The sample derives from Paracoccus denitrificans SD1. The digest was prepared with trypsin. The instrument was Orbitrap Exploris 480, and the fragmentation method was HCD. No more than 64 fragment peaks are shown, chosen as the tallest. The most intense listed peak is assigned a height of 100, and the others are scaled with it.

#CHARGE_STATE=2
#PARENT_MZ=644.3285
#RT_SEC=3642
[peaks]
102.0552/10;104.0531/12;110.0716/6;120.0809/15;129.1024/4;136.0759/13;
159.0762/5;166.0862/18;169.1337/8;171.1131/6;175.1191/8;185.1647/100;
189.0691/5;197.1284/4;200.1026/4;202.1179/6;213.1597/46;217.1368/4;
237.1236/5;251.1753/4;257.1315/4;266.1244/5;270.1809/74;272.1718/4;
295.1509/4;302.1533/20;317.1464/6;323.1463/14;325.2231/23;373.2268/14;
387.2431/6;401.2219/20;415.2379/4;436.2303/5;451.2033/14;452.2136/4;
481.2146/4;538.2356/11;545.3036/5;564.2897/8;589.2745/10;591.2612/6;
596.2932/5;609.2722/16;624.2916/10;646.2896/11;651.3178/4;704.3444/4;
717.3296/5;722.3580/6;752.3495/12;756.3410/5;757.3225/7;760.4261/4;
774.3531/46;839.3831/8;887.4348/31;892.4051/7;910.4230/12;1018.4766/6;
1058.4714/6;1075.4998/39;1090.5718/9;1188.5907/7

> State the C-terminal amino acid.
It is phenylalanine (F).

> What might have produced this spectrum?
VLGMIGAGHQSAF 99%

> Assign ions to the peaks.
185.1647 → a2
270.1809 → b3
213.1597 → b2
774.3531 → y8
1075.4998 → y11
887.4348 → y9
401.2219 → b4
302.1533 → LGM internal
166.0862 → y1
120.0809 → imm F
373.2268 → a4
323.1463 → GHQ internal
104.0531 → imm M
646.2896 → y6
589.2745 → y5
1188.5907 → y12
757.3225 → y8-NH3
110.0716 → imm H
1058.4714 → y11-NH3
1018.4766 → y10
171.1131 → LG internal
237.1236 → y2
189.0691 → GM internal
159.0762 → SA internal
756.3410 → y8-H2O
717.3296 → y7
266.1244 → HQ internal
452.2136 → y4
415.2379 → LGMI internal